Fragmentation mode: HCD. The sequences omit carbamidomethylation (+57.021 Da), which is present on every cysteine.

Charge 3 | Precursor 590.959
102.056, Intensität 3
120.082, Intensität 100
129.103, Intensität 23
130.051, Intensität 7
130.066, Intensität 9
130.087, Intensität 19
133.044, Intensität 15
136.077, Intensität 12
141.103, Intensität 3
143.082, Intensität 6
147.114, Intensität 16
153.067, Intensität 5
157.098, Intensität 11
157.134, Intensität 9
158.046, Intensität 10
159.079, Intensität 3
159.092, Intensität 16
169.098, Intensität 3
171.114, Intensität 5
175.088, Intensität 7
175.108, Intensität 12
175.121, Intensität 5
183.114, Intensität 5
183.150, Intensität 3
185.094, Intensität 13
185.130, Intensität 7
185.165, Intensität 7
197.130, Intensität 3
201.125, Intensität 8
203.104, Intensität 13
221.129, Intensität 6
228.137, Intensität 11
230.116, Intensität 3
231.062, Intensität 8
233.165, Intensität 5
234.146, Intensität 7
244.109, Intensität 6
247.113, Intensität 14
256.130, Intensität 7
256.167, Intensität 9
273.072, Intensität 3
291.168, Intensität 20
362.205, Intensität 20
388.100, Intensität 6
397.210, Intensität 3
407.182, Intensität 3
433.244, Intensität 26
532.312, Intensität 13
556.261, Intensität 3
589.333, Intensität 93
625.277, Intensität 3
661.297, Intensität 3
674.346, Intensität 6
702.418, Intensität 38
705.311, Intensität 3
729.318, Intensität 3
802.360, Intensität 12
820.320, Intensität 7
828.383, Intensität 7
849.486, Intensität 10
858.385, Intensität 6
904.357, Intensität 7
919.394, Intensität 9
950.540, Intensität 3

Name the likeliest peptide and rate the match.
1. TTAGWGSCTFIGVAAGSK	0.99

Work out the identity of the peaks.
120.082 F immonium | 129.103 y1-H2O | 130.087 y1-NH3 | 133.044 C(cam) immonium | 143.082 internal AA | 147.114 y1 | 157.098 internal GV | 159.092 W immonium | 171.114 internal IG | 175.108 a2 | 185.094 b2-H2O | 203.104 b2 | 228.137 internal GVA | 230.116 internal TAG | 234.146 y2 | 244.109 internal GW | 256.130 b3-H2O | 291.168 y3 | 362.205 y4 | 433.244 y5 | 532.312 y6 | 589.333 y7 | 661.297 b7 | 702.418 y8 | 849.486 y9 | 950.540 y10

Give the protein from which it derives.
All-trans-retinol dehydrogenase [NAD(+)] ADH4 (ADH4, P08319), residues 288 to 305.

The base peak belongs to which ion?
The signal at m/z 120.082 is annotated F immonium: the immonium ion of phenylalanine.

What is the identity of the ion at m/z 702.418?
Ion: y8. m/z: 702.418. Corresponds to the last 8 residues (IGVAAGSK), charge 1+.

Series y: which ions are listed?
y1, y2, y3, y4, y5, y6, y7, y8, y9 and y10.